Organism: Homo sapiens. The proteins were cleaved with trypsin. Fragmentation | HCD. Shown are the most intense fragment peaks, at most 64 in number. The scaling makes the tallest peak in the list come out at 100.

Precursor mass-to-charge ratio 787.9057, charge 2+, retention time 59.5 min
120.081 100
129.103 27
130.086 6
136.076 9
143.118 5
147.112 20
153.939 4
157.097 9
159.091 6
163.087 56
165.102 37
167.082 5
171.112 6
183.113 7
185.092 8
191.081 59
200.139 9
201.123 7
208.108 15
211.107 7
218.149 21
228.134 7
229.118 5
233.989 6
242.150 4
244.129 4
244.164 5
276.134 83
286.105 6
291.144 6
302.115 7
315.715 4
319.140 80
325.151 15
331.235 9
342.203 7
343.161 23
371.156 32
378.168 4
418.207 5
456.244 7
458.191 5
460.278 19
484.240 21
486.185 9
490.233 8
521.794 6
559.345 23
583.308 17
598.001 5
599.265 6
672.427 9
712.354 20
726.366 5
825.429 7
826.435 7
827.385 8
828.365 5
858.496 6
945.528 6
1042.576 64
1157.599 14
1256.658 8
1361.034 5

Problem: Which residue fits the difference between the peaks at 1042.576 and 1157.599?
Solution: Gap: 115.023 | Match: aspartate (D) | Residue mass: 115.027

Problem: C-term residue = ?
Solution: It is lysine (K).

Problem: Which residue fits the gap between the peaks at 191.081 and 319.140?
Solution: A residue mass of 128.059, that of glutamine (Q), matches the observed gap of 128.059.

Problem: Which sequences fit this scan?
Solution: (+43.01)-FQVDPSGEIVELAK
Estimated probability: 99%
Lower-ranked matches: none

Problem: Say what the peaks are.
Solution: {"120.081": "imm F", "129.103": "y1-H2O", "130.086": "y1-NH3", "147.112": "y1", "157.097": "internal-PS-CO", "163.087": "a1", "167.082": "internal-PS-H2O", "185.092": "internal-PS", "191.081": "b1", "200.139": "y2-H2O", "201.123": "y2-NH3", "211.107": "internal-VE-H2O", "218.149": "y2", "228.134": "internal-QV", "229.118": "internal-VE", "291.144": "a2", "302.115": "b2-NH3", "319.140": "b2", "331.235": "y3", "342.203": "internal-EIV", "343.161": "internal-QVD", "371.156": "internal-PSGE", "418.207": "b3", "460.278": "y4", "484.240": "internal-PSGEI", "521.794": "y10^2+", "559.345": "y5", "583.308": "internal-PSGEIV", "672.427": "y6", "858.496": "y8", "945.528": "y9", "1042.576": "y10", "1157.599": "y11", "1256.658": "y12"}

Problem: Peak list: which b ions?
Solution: b1, b2 and b3.

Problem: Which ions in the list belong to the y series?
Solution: y1, y2, y3, y4, y5, y6, y8, y9, y10, y11 and y12.